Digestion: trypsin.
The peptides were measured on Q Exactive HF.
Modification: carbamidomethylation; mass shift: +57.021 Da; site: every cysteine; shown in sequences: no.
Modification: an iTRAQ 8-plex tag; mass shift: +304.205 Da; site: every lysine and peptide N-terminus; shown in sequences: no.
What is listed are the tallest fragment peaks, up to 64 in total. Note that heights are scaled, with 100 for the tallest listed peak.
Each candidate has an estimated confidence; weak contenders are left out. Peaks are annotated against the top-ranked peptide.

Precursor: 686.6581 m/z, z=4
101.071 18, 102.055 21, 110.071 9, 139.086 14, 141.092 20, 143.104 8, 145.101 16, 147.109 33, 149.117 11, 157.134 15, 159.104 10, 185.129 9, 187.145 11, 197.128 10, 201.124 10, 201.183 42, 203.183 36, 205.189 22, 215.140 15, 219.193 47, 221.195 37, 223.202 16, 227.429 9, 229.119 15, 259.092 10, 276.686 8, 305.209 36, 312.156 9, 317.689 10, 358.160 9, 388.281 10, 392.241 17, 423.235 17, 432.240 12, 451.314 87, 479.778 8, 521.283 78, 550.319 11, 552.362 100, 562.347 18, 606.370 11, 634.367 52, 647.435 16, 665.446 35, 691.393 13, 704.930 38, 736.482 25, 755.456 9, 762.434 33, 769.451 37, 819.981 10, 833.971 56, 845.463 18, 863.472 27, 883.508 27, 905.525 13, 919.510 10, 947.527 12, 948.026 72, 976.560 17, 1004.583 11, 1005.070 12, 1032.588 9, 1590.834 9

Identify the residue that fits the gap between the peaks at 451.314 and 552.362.
Gap 101.048: threonine (T), residue mass 101.048.

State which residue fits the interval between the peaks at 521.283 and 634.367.
Subtraction gives 113.084, which matches the residue mass of leucine or isoleucine (L/I) (113.084).

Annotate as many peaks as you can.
{"101.07": "imm(Q)", "102.06": "imm(E)", "157.13": "internal LA-CO", "185.13": "internal LA", "259.09": "internal EE", "276.69": "y2++", "305.21": "whole tag", "358.16": "internal EEV", "392.24": "b1", "451.31": "y1", "521.28": "b2", "552.36": "y2", "562.35": "internal KE", "606.37": "a3", "634.37": "b3", "647.44": "y3-H2O", "665.45": "y3", "691.39": "internal KEE", "704.93": "b7++", "736.48": "y4", "769.45": "b8++", "833.97": "b9++", "845.46": "b5-H2O", "863.47": "b5", "883.51": "b10++", "948.03": "b11++", "976.56": "b6"}

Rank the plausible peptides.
{"SEIQTLKEEVELALTK": 0.99}

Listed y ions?
y1, y2, y3 and y4.

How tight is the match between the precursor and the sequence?
Using the theoretical m/z of 686.6609, one obtains an error of -4.1 ppm.

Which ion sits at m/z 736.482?
Peak m/z 736.482 -> y4: the last 4 residues (ALTK), charge 1+.

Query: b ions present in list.
b1, b2, b3, b5, b6, b7, b8, b9, b10 and b11.